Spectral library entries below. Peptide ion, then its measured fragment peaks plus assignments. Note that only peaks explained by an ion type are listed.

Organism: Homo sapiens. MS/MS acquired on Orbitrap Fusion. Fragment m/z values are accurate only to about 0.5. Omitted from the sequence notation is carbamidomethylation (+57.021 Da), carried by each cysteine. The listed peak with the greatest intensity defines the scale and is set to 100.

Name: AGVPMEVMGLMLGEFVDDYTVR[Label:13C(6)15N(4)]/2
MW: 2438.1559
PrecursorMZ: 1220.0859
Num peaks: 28
185.08 40 y1
385.13 16 y3
428.13 17 a5
456.19 16 b5
548.21 36 y4
549.28 17 y4 isotope
567.22 21 b6-H2O
585.18 19 b6
646.29 21 y5-NH3
656.28 22 a7
663.23 39 y5
844.41 21 a9
877.43 20 y7
957.45 18 a10
1024.49 29 y8
1025.42 20 y8 isotope
1153.45 21 y9
1154.36 17 y9 isotope
1210.47 100 y10
1323.50 57 y11
1324.59 47 y11 isotope
1454.58 69 y12
1455.54 61 y12 isotope
1567.63 19 y13
1624.69 50 y14
1625.66 41 y14 isotope
1755.66 48 y15
1756.63 32 y15 isotope
Match confidence: 99%

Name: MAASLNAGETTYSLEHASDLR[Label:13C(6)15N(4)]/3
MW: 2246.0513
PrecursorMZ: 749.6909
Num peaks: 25
174.97 51 a2
185.06 27 y1
203.00 43 b2
274.06 27 b3
298.15 100 y2
343.08 19 b4-H2O
500.24 13 y4
571.26 23 y5
651.40 18 y11²⁺
708.37 38 y6
709.31 14 y6 isotope
794.92 32 y14²⁺
837.33 27 y7
838.37 15 y7 isotope
887.43 19 y16²⁺
950.45 25 y8
1037.43 60 y9
1038.47 25 y9 isotope
1200.52 27 y10
1201.48 17 y10 isotope
1301.59 30 y11
1302.55 15 y11 isotope
1402.59 14 y12
1403.61 14 y12 isotope
1588.65 18 y14
Match confidence: 99%

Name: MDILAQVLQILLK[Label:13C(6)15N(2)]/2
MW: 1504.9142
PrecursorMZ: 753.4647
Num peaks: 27
137.08 13 y1-H2O
155.12 15 y1
219.13 11 a2
229.13 9 b2-H2O
247.06 100 b2
268.19 19 y2
332.19 9 a3
342.20 18 b3-H2O
360.14 72 b3
361.07 12 b3 isotope
381.29 23 y3
445.29 8 a4
473.16 15 b4
494.40 24 y4
544.29 8 b5
605.39 8 y5-NH3
622.44 17 y5
735.53 40 y6
736.52 12 y6 isotope
834.58 32 y7
835.55 13 y7 isotope
962.59 38 y8
963.60 18 y8 isotope
1033.63 70 y9
1034.60 39 y9 isotope
1146.71 28 y10
1147.69 18 y10 isotope
Match confidence: 99%

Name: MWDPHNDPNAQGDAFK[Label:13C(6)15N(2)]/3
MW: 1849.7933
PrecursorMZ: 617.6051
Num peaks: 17
155.02 61 y1
159.00 88 immonium W
273.11 38 y5²⁺
284.08 19 y2-H2O
290.10 100 a2
302.17 46 y2
373.19 28 y3
545.27 37 y5
661.42 44 y12²⁺
701.00 20 y13-H2O²⁺
709.65 41 y13²⁺
744.31 22 y7
938.42 19 y9-NH3
955.43 71 y9
956.45 35 y9 isotope
1184.54 35 y11
1185.47 21 y11 isotope
Match confidence: 99%